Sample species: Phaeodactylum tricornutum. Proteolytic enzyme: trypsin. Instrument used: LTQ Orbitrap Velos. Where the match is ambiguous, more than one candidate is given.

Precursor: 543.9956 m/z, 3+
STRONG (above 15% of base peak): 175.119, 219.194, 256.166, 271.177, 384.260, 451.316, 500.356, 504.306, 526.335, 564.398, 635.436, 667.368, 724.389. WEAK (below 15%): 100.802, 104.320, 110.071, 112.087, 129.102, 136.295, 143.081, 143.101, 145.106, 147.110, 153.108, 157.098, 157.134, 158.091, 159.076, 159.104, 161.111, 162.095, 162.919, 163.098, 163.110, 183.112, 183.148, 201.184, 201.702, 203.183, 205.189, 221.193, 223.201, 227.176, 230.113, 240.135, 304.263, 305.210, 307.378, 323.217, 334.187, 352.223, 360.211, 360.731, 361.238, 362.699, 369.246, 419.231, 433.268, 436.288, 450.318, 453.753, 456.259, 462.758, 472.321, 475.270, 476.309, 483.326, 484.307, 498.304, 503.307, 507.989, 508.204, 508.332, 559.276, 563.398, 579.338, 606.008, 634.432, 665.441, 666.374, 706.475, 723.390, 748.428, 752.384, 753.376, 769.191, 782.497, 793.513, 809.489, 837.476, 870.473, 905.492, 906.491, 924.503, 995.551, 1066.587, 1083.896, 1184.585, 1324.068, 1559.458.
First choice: [iTRAQ8plex]-GAAYGLSAAIK[iTRAQ8plex] (99%)
Modified residues: an iTRAQ 8-plex tag on the N-terminus and an iTRAQ 8-plex tag on K11 | Elemental formula: C60[13C]14H124N18[15N]2O20 | Monoisotopic mass: 1628.9711 Da | Precursor error: -3.8 ppm | Intensity explained: 33% | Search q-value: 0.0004 | From protein: TOG domain-containing protein (PHATRDRAFT_49748, B7GBS0) | Position in protein: 1558-1568 | Observed mass: 1628.965 Da
Peak annotations:
- 451.316: y(1)
- 564.398: y(2)
- 635.436: y(3)
- 706.475: y(4)
- 793.513: y(5)
- 433.268: b(2)
- 504.306: b(3)
- 667.368: b(4)
- 724.389: b(5)
- 837.476: b(6)
- 924.503: b(7)
- 995.551: b(8)
- 1066.587: b(9)
- 906.491: b(7)-18
- 476.309: a(3)
- 230.113: int. SAA
- 256.166: int. AAI
- 305.210: intact tag